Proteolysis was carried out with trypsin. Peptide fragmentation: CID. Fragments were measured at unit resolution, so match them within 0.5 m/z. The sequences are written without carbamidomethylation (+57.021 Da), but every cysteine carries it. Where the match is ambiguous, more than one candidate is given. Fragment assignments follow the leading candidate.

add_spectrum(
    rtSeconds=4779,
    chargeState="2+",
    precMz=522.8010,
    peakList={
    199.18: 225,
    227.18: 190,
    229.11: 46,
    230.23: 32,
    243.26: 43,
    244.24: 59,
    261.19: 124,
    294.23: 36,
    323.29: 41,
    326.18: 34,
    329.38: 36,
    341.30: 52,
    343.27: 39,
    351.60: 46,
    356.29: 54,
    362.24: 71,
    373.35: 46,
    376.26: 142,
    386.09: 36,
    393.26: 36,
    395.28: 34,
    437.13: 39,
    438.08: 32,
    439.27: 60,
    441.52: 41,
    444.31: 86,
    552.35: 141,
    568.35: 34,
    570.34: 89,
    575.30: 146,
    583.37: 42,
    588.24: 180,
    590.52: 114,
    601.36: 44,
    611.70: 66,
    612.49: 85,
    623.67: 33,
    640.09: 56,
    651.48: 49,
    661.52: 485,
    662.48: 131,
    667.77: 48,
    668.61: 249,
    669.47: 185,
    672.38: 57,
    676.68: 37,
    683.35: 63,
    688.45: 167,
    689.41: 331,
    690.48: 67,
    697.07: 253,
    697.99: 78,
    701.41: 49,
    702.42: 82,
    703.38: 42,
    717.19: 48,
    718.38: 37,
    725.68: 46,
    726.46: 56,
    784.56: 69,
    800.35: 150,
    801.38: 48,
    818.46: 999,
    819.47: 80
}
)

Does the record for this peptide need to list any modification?
No modification to report.

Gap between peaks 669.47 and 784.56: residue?
Gap of 115.09 observed, consistent with residue mass 115.03 for aspartate (D).

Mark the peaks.
261.19 y2+ +NK | 376.26 y3+ +D | 588.24 y5+ +LV | 689.41 y6+ +T | 818.46 y7+ +E | 227.18 b2+ +LI | 356.29 b3+ +E | 570.34 b5+ +TL | 669.47 b6+ +V | 784.56 b7+ +D | 243.26 y2-H2O+ | 244.24 y2-NH3+ | 672.38 y6-NH3+ | 800.35 y7-H2O+ | 439.27 b4-H2O+ | 552.35 b5-H2O+ | 651.48 b6-H2O+ | 199.18 a2+ | 690.48 y6+ isotope | 819.47 y7+ isotope

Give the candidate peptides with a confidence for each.
LIETLVDNK
Assignment confidence: firm

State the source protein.
DNA ligase (ligA, Q6MRL9, Bdellovibrio bacteriovorus), residues 478 to 486.